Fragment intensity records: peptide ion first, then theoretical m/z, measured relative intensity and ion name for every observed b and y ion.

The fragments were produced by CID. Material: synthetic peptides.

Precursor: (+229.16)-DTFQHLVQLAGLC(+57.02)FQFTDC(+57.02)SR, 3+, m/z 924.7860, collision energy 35
345.197 4 b1+
422.182 12 y3+
429.719 49 b5++
446.245 3 b2+
457.195 2 y7++
486.261 51 b6++
530.729 4 y8++
535.795 42 b7++
537.209 15 y4+
593.313 7 b3+
599.825 71 b8++
610.745 4 y9++
638.256 25 y5+
656.367 83 b9++
667.287 2 y10++
691.885 63 b10++
695.798 7 y11++
720.396 100 b11++
721.372 45 b4+
731.316 4 y12++
776.938 24 b12++
785.325 37 y6+
787.858 6 y13++
851.887 7 y14++
856.953 43 b13++
858.431 25 b5+
901.422 5 y15++
913.383 16 y7+
930.487 3 b14++
957.964 3 y16++
971.515 14 b6+
994.517 44 b15++
1026.493 5 y17++
1060.452 34 y8+
1068.051 36 b16++
1070.583 17 b7+
1090.522 1 y18++
1118.575 24 b17++
1164.057 3 y19++
1176.088 9 b18++
1198.642 14 b8+
1214.580 5 y20++
1220.482 54 y9+
1256.104 13 b19++
1299.620 11 b20++
1311.726 6 b9+
1333.566 13 y10+
1382.763 5 b10+
1390.588 63 y11+
1461.625 28 y12+
1552.869 2 b12+
1574.709 7 y13+
1702.768 6 y14+
1801.836 3 y15+

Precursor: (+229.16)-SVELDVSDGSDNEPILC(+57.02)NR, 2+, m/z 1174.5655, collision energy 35
416.271 5 b2+
449.193 2 y3+
545.313 24 b3+
562.277 6 y4+
658.397 9 b4+
772.413 43 y6+
773.424 94 b5+
788.357 1 y14++
872.493 23 b6+
901.456 5 y7+
959.525 10 b7+
1015.499 54 y8+
1016.468 19 y18++
1074.552 92 b8+
1130.526 6 y9+
1131.573 4 b9+
1217.558 3 y10+
1218.605 4 b10+
1274.579 100 y11+
1333.632 37 b11+
1389.606 7 y12+
1447.675 6 b12+
1476.638 26 y13+
1575.707 51 y14+
1576.718 48 b13+
1673.770 3 b14+
1690.734 12 y15+
1786.854 7 b15+
1803.818 9 y16+
1899.938 5 b16+
1932.860 5 y17+

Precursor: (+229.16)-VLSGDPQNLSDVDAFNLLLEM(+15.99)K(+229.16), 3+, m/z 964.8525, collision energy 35
329.239 9 b1+
376.276 42 y1+
442.323 6 b2+
523.311 52 y2+
529.355 6 b3+
586.376 3 b4+
626.862 6 y8++
652.354 100 y3+
662.381 3 y9++
701.403 55 b5+
765.438 91 y4+
769.429 6 y11++
798.456 3 b6+
870.458 9 y13++
878.522 64 y5+
926.514 18 b7+
927.000 33 y14++
991.606 15 y6+
1040.557 12 b8+
1096.577 3 y17++
1105.649 30 y7+
1153.641 36 b9+
1154.091 27 y18++
1182.601 3 y19++
1240.673 9 b10+
1252.717 18 y8+
1323.754 6 y9+
1355.700 9 b11+
1438.781 12 y10+
1454.769 24 b12+
1569.796 9 b13+
1640.833 12 b14+
1787.901 9 b15+

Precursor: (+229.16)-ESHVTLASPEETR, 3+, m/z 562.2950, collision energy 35
175.119 3 y1+
276.167 10 y2+
292.156 28 b3++
316.156 6 y5++
341.690 26 b4++
359.213 7 b1+
392.214 71 b5++
405.209 3 y3+
446.245 4 b2+
448.756 45 b6++
451.733 3 y8++
484.274 100 b7++
527.790 43 b8++
534.252 12 y4+
551.791 17 y10++
583.304 33 b3+
620.320 1 y11++
631.305 61 y5+
640.838 3 b10++
663.836 4 y12++
682.372 17 b4+
705.359 14 b11++
718.337 65 y6+
755.883 3 b12++
783.420 1 b5+
789.374 55 y7+
902.458 20 y8+
967.541 3 b7+
1003.505 26 y9+
1054.573 3 b8+